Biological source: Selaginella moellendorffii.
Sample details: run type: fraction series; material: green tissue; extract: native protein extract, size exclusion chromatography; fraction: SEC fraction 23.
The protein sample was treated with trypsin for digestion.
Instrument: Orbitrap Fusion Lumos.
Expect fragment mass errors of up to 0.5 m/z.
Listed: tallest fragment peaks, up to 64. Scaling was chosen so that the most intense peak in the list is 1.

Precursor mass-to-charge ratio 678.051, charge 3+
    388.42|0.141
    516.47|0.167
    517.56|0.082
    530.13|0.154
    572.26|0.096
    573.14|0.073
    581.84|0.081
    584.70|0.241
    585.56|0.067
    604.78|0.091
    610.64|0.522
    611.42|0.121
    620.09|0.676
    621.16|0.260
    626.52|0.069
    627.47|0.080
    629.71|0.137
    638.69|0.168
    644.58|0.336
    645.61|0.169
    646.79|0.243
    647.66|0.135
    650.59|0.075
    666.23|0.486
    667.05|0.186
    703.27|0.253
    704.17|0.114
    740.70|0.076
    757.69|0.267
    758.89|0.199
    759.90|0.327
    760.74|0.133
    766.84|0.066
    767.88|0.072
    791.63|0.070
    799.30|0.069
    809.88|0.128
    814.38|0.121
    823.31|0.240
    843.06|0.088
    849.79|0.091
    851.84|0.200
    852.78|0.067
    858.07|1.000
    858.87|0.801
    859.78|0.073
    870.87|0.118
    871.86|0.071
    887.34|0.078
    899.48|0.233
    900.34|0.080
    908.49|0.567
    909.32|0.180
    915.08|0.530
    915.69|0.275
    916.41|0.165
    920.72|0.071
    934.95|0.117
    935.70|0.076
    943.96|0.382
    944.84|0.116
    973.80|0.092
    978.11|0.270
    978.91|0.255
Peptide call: YKETVDLALELLQQGLAK
Reliability: 0.99
Next best: none in contention
Molecular formula: C92H154N22O29
Calculated monoisotopic mass: 2031.1252 Da
Matched intensity: 23%
Bond coverage: 8 of 17
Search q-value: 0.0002
Measured neutral mass: 2031.131 Da
Order not shown by the fragments: Y1-A8, L9-L11
Ion assignments: 388.42 (y4+) | 516.47 (y5+) | 626.52 (y6-H2O+) | 627.47 (y6-NH3+) | 638.69 (b11++) | 644.58 (y6+) | 645.61 (y6+ M+1) | 740.70 (y7-NH3+) | 757.69 (y7+) | 823.31 (b14++) | 851.84 (b15++) | 908.49 (b16++) | 920.72 (b8+) | 943.96 (b17++)